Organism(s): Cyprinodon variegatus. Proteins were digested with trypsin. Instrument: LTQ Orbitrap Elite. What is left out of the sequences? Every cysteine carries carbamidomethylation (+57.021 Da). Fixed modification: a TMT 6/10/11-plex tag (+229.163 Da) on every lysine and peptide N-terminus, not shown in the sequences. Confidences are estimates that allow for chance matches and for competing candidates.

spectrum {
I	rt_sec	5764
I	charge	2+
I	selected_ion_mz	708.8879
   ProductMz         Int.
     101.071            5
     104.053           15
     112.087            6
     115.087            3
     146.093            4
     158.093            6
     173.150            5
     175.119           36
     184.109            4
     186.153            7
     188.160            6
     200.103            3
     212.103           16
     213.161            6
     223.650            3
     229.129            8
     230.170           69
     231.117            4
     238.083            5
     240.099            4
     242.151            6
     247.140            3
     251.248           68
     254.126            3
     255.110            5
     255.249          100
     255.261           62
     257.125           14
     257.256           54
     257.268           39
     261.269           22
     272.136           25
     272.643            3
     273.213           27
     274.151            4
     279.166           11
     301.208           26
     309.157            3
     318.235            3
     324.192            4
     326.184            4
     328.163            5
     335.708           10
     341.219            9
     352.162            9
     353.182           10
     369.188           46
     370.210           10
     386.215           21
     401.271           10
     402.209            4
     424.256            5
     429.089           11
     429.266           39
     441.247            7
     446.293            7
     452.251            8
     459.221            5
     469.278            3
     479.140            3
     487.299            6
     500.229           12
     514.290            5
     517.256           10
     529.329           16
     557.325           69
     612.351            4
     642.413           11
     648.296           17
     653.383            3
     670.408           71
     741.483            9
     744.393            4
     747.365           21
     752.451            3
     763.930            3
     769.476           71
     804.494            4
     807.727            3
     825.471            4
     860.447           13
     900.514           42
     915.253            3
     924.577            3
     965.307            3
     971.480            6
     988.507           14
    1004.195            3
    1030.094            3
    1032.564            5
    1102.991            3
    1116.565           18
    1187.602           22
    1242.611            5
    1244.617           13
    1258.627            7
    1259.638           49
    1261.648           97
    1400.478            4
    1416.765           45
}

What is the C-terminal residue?
Arginine [R].

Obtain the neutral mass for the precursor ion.
1415.761 Da, obtained as 2 × (m/z − 1.00728).

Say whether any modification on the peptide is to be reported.
No.

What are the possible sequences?
AQQLVMMPNR
How sure: 0.99

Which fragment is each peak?
175.119: y1 | 386.215: y3 | 517.256: y4 | 648.296: y5 | 747.365: y6 | 860.447: y7 | 988.507: y8 | 1116.565: y9 | 301.208: b1 | 429.266: b2 | 557.325: b3 | 670.408: b4 | 769.476: b5 | 900.514: b6 | 158.093: y1-NH3 | 272.136: y2-NH3 | 369.188: y3-NH3 | 500.229: y4-NH3 | 971.480: y8-NH3 | 653.383: b4-NH3 | 752.451: b5-NH3 | 273.213: a1 | 401.271: a2 | 529.329: a3 | 642.413: a4 | 741.483: a5 | 1416.765: p | 341.219: internal QLV | 370.210: internal QQL | 469.278: internal QQLV | 101.071: immonium Q | 104.053: immonium M | 112.087: immonium R-NH3 | 230.170: whole tag

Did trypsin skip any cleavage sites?
There are none.

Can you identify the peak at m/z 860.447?
The peak at m/z 860.447 belongs to y7, i.e. the last 7 residues (LVMMPNR), charge 1+.

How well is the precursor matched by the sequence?
The m/z calculates to 708.8863, so the error is +2.3 ppm.

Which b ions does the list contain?
b1, b2, b3, b4, b5 and b6.